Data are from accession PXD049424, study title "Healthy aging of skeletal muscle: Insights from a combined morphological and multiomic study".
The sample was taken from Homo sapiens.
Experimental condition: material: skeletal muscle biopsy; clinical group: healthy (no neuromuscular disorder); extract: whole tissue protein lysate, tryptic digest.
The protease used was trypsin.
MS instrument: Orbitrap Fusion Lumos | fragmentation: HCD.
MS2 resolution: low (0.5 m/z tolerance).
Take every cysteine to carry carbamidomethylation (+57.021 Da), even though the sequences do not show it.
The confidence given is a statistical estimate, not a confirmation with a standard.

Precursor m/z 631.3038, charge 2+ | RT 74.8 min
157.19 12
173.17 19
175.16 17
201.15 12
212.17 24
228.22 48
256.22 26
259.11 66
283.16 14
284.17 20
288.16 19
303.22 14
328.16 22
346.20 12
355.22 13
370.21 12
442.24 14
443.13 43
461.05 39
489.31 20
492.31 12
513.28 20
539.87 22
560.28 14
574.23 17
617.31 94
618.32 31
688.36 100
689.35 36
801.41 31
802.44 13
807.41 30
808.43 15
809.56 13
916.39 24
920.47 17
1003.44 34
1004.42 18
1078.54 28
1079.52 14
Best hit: (+27.99)-MVSDIAGAWQR
How sure: 90%
Modifications: formylation on the N-terminus; Calculated monoisotopic mass: 1260.5921 Da; Intensity explained: 63%; Bond coverage: 9 of 10; Protein: Alpha-actinin-2 (ACTN2, P35609); Organism: Homo sapiens; Neutral mass: 1260.593 Da
Labelled peaks: 157.19 y1-H2O | 175.16 y1 | 259.11 b2 | 303.22 y2 | 328.16 b3-H2O | 346.20 b3 | 443.13 b4-H2O | 461.05 b4 | 489.31 y3 | 560.28 y4 | 574.23 b5 | 617.31 y5 | 618.32 y5 M+1 | 688.36 y6 | 689.35 y6 M+1 | 801.41 y7 | 802.44 y7 M+1 | 916.39 y8 | 1003.44 y9 | 1004.42 y9 M+1